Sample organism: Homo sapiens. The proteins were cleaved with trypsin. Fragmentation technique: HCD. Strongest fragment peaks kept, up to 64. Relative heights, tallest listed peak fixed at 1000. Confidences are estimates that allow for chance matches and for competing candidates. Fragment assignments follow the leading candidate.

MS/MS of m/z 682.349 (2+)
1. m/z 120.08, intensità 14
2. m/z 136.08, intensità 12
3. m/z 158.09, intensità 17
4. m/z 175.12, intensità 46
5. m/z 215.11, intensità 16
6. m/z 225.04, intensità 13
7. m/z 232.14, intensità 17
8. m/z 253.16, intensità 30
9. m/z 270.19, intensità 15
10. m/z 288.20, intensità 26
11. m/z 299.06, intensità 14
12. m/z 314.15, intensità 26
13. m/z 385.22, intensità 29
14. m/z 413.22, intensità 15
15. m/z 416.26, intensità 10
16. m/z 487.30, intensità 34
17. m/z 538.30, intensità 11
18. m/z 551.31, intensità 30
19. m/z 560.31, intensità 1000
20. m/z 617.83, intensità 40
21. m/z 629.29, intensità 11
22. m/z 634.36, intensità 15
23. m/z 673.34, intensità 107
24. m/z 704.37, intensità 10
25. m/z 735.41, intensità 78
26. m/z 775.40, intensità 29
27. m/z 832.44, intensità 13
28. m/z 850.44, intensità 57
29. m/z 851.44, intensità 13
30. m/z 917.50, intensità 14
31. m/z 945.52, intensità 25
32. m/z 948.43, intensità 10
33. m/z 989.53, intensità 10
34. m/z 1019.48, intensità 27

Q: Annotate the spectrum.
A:
m/z 560.31: y10++
m/z 673.34: precursor-H2O++
m/z 735.41: y7
m/z 850.44: y8
m/z 175.12: y1
m/z 617.83: y11++
m/z 487.30: y5
m/z 551.31: y10-H2O++
m/z 385.22: internal DLR
m/z 1019.48: b9
m/z 232.14: y2
m/z 158.09: y1-NH3
m/z 215.11: y2-NH3
m/z 634.36: y6
m/z 270.19: internal LR
m/z 120.08: imm F
m/z 832.44: y8-H2O
m/z 629.29: b5
m/z 948.43: b8
m/z 416.26: y4
m/z 989.53: y9-NH3

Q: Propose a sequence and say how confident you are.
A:
* EDLRDTFAALGR [0.99]

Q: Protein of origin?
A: Myosin regulatory light chain 10 (MYL10, Q9BUA6), residues 107 to 118.